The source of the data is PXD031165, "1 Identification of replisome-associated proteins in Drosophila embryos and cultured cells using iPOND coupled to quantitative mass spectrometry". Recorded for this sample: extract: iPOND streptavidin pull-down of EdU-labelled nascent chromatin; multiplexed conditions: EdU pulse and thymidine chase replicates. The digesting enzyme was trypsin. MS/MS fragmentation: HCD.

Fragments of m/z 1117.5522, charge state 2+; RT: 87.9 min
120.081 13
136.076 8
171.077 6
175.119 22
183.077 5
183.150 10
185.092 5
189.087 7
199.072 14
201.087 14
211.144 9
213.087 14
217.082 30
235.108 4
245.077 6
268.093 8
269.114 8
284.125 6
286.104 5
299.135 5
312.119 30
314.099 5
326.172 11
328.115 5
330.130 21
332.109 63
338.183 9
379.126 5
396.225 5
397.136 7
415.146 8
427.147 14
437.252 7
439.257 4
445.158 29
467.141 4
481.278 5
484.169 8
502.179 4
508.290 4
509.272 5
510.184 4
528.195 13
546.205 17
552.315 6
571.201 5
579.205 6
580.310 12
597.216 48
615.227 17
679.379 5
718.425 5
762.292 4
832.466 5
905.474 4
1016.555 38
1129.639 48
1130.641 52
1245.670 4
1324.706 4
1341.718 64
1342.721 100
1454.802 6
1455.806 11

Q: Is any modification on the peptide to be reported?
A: Yes, it has acetylation on the N-terminus.

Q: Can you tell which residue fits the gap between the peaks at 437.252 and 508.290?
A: The gap is 71.038, which matches alanine (A), residue mass 71.037.

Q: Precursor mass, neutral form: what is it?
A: Using (m/z − 1.00728) × 2, the mass is 2233.090 Da.

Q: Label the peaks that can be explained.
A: y_13 13C (1342.72), y_13 (1341.72), internal SED (332.11), y_11 13C (1130.64), y_11 (1129.64), y_10 (1016.56), internal SE (217.08), b_3-H2O (312.12), b_4 (445.16), y_1 (175.12), b_3 (330.13), b_5 (546.21), b_6-H2O (615.23), b_2 (201.09), internal PD (213.09), internal SE-H2O (199.07), b_4-H2O (427.15), imm(F) (120.08), b_5-H2O (528.20), internal IPD (326.17), internal IP-CO (183.15), internal IP (211.14), y_2 (338.18), imm(Y) (136.08), y_3 (437.25), internal TS (189.09), internal ED (245.08), internal TS-H2O (171.08), y_14 (1454.80), internal PS (185.09), internal PSGGPL (509.27), internal SED-H2O (314.10), b_2-H2O (183.08), y_6 (718.43), y_8 (832.47), internal PSGG (299.14), internal IPDL (439.26), y_4 (508.29), b_7-H2O (762.29), internal SF (235.11)

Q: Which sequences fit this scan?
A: [Acetyl]-ASEDTSFIPDLPSGGPLAVYR [0.99]

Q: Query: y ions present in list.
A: y1, y2, y3, y4, y6, y8, y10, y11, y13 and y14.